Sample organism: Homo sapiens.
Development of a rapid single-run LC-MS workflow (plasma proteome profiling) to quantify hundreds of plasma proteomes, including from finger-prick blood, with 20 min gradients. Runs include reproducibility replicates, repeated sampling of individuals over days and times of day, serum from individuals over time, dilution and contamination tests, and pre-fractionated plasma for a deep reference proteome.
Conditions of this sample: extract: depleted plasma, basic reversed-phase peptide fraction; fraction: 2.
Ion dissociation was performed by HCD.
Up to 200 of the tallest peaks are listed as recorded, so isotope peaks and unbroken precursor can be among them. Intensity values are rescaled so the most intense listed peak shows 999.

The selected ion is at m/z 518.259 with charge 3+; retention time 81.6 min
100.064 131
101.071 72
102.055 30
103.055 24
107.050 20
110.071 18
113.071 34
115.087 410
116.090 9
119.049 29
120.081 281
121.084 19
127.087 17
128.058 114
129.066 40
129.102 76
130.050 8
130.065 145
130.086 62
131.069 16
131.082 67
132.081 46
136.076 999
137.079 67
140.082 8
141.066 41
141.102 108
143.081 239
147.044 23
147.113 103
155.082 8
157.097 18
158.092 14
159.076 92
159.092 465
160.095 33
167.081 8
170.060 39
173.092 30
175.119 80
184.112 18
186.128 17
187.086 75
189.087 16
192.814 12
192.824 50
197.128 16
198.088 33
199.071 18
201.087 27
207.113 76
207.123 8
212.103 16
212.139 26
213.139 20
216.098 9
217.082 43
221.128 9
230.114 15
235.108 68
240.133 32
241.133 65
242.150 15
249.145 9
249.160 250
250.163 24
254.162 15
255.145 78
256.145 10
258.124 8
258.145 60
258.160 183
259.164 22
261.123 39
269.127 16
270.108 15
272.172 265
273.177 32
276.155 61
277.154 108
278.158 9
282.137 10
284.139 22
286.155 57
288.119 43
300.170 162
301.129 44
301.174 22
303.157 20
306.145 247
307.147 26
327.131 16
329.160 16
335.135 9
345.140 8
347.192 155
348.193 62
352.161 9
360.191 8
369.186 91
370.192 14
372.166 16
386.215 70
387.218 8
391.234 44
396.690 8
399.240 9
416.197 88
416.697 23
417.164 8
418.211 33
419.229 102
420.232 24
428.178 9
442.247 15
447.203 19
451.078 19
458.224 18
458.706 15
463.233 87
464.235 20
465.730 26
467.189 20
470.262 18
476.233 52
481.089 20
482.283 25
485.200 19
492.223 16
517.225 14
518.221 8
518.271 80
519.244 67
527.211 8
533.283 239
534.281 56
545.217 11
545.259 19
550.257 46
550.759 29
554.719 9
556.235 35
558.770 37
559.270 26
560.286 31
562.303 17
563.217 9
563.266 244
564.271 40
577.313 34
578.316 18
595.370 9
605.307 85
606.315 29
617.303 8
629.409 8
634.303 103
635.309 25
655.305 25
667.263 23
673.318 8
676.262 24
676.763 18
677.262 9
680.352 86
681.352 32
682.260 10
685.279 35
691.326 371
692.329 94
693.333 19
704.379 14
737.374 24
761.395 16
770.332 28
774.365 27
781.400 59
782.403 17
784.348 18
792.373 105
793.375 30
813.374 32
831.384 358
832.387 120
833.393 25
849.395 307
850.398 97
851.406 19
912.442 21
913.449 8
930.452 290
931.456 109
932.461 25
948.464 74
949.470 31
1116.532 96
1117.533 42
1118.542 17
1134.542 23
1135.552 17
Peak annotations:
GA-CO internal	101.071
Imm-E	102.055
a2+	115.087
a2+ isotope	116.090
GA internal	129.066
y1-H2O+	129.102
y1-NH3+	130.086
GT-CO internal	131.082
Imm-Y	136.076
Imm-Y isotope	137.079
GT-H2O internal	141.066
b2+	143.081
y1+	147.113
VG internal	157.097
GT internal	159.076
Imm-W	159.092
Imm-W isotope	160.095
EA-CO internal	173.092
SE-CO internal	189.087
GTG-H2O internal	198.088
SE-H2O internal	199.071
EA internal	201.087
AY-CO internal	207.113
TGA-H2O internal	212.103
GTG internal	216.098
SE internal	217.082
TGA internal	230.114
AY internal	235.108
YL-CO internal	249.160
YL-CO internal isotope	250.163
y2-H2O+	258.145
WV-CO internal	258.160
WV-CO internal isotope	259.164
ASE-H2O internal	270.108
y2+	276.155
YL internal	277.154
YL internal isotope	278.158
y5++	282.137
WV internal	286.155
ASE internal	288.119
LW internal	300.170
LW internal isotope	301.174
b3+	306.145
b3+ isotope	307.147
GASE internal	345.140
y3+	347.192
AYL internal	348.193
a4+	391.234
y8++	396.690
LWV internal	399.240
y9-H2O++	416.197
y9-H2O++ isotope	416.697
SEAE internal	417.164
b4+	419.229
b4+ isotope	420.232
y4-H2O+	458.224
YLW internal	463.233
YLW internal isotope	464.235
y10-H2O++	465.730
y4+	476.233
y5-H2O+	545.259
y11-H2O++	558.770
y11-H2O++ isotope	559.270
YLWV internal	562.303
y5+	563.266
y5+ isotope	564.271
a5+	577.313
a5+ isotope	578.316
b5+	605.307
b5+ isotope	606.315
y6+	634.303
y6+ isotope	635.309
y7-H2O+	673.318
y7+	691.326
y7+ isotope	692.329
y7+ 2nd isotope	693.333
b6+	704.379
b7+	761.395
y8-H2O+	774.365
y8+	792.373
y8+ isotope	793.375
y9-H2O+	831.384
y9-H2O+ isotope	832.387
y9-H2O+ 2nd isotope	833.393
y9+	849.395
y9+ isotope	850.398
y9+ 2nd isotope	851.406
y10-H2O+	930.452
y10-H2O+ isotope	931.456
y10-H2O+ 2nd isotope	932.461
y10+	948.464
y10+ isotope	949.470
y11-H2O+	1116.532
y11-H2O+ isotope	1117.533
y11-H2O+ 2nd isotope	1118.542
y11+	1134.542
y11+ isotope	1135.552
Peptide: AAYLWVGTGASEAEK
Certainty: 0.99
Modified residues: none | Elemental formula: C70H105N17O23 | Intensity explained: 69% | Cleavages seen: 13 of 14 | Source protein: Gelsolin (GSN, P06396) | Position in protein: 601-615 | Organism: Homo sapiens | Measured neutral mass: 1551.755 Da